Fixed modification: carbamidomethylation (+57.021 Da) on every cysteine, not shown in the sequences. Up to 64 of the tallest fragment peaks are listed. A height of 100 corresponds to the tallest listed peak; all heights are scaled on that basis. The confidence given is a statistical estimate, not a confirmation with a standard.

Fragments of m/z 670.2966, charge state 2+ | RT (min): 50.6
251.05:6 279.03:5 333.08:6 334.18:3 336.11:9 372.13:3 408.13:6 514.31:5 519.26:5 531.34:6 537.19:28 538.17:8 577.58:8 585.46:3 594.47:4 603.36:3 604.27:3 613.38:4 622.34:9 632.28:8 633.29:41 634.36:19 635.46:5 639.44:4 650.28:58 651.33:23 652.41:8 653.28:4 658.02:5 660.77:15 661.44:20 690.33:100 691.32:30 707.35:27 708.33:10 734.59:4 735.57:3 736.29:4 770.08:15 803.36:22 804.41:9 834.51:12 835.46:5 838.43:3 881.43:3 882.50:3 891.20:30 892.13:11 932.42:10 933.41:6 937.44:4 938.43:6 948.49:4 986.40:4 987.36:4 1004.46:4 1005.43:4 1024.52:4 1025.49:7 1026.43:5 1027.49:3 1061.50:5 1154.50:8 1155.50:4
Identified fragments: 690.33 (y6); 650.28 (b5); 633.29 (y5); 691.32 (y6 13C); 891.20 (b8); 537.19 (b4); 707.35 (b6); 651.33 (b5 13C); 803.36 (y7); 661.44 (p-H2O²⁺); 634.36 (y5 13C); 892.13 (b8 13C); 932.42 (y8); 708.33 (b6 13C); 336.11 (y2); 538.17 (b4 13C); 632.28 (b5-H2O); 531.34 (y9²⁺); 933.41 (y8 13C); 408.13 (b3); 251.05 (a2); 279.03 (b2); 1061.50 (y9); 986.40 (b9-H2O); 1004.46 (b9)
First choice: DYEEIGPSICR[Deamidated]
How sure: fairly high
Elemental formula: C56H86N14O22S
Monoisotopic mass: 1338.5762 Da
Precursor error: +1.8 ppm
Intensity explained: 70%
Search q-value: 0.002
From protein: Actin-related protein 3 (Actr3, Q99JY9)
Protein positions: 399-409
Organism: Mus musculus
Residues the ladder does not order: D1-Y2, P7-S8, C10-R11

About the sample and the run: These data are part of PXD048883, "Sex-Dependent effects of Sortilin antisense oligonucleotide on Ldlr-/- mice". Sample: Mus musculus. Aortic arches bead-homogenized, digested with the iST kit (30 µg protein); label-free nanoLC-MS/MS on C18 (90 min gradient) with an Orbitrap Fusion Lumos, top-speed CID and ion-trap MS/MS. Conditions of this sample: material: aortic arch; genotype: Ldlr knockout; medium: high-fat diet; time: 15 weeks of treatment; treatment: control antisense oligonucleotide (ASO-CT). The protease here was trypsin. Instrument and fragmentation method: Orbitrap Fusion Lumos, CID. Fragments were measured at unit resolution, so match them within 0.5 m/z.